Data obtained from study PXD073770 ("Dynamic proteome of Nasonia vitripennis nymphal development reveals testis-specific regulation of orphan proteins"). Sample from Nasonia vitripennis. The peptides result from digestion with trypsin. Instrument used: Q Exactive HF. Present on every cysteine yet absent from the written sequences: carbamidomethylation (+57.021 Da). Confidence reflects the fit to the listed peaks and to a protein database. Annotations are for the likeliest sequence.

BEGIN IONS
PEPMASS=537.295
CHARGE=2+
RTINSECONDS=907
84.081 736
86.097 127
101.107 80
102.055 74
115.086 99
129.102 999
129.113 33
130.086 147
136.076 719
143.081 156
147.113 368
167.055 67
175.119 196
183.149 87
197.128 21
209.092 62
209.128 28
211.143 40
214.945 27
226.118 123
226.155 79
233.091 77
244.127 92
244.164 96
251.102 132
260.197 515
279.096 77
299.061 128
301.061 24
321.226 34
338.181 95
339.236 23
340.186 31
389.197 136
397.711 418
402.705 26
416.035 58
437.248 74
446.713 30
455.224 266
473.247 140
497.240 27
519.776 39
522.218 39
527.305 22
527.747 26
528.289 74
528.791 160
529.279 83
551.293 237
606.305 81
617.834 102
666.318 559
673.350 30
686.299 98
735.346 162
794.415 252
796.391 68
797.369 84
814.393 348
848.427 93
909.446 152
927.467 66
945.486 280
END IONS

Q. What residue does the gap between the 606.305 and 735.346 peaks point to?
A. The residue matching the gap of 129.041 is glutamate (E), residue mass 129.043.

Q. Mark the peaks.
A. 147.113 [y1 +K], 260.197 [y2 +L], 606.305 [y6], 735.346 [y7 +E], 848.427 [y8 +L], 945.486 [y9 +P], 473.247 [y9²⁺], 226.155 [b2 +KP], 339.236 [b3 +L], 814.393 [b8], 927.467 [b9 +L], 129.102 [y1-H2O], 130.086 [y1-NH3], 209.128 [b2-NH3], 321.226 [b3-H2O], 796.391 [b8-H2O], 797.369 [b8-NH3], 101.107 [a1], 528.289 [p-H2O²⁺], 528.791 [p-NH3²⁺], 340.186 [int. PLE], 84.081 [imm K-NH3], 86.097 [imm L/I], 102.055 [imm E]

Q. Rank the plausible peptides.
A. KPLEGSSDLK
Est. probability: 99%

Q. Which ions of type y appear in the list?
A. y1, y2, y6, y7, y8 and y9.

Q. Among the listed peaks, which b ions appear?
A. b2, b3, b8 and b9.